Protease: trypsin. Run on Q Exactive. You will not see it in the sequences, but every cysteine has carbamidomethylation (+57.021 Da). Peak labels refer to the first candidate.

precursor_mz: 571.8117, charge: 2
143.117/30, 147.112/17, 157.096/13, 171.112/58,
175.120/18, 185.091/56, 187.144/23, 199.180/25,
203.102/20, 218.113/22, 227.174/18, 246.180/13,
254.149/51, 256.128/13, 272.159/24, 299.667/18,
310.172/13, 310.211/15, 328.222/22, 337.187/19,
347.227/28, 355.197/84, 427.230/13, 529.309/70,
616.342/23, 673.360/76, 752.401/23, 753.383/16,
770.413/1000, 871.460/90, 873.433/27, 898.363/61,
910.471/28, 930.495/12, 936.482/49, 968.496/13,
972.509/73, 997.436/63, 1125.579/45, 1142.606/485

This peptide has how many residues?
Residue count: 12.

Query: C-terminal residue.
Residue: arginine (R).

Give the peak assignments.
a2 = 143.117; int(SP-CO) = 157.096; b2 = 171.112; y1 = 175.120; int(SP) = 185.091; int(TT) = 203.102; b3-H2O = 254.149; int(TPG) = 256.128; b3 = 272.159; y6-H2O^2 = 299.667; y7^2 = 337.187; b4-H2O = 355.197; y9-H2O^2 = 427.230; y5 = 529.309; y6 = 616.342; y7 = 673.360; y8-H2O = 752.401; y8-NH3 = 753.383; y8 = 770.413; y9 = 871.460; b11 = 968.496; y10 = 972.509; precursor = 1142.606

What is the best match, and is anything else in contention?
1) VATTPGSPSLGR (confident)

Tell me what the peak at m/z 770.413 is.
The peak at m/z 770.413 belongs to y8, i.e. the last 8 residues (PGSPSLGR), charge 1+.

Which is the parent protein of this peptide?
Tensin-1 (TNS1, Q9HBL0), residues 1367 to 1378.

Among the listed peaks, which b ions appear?
b2, b3 and b11.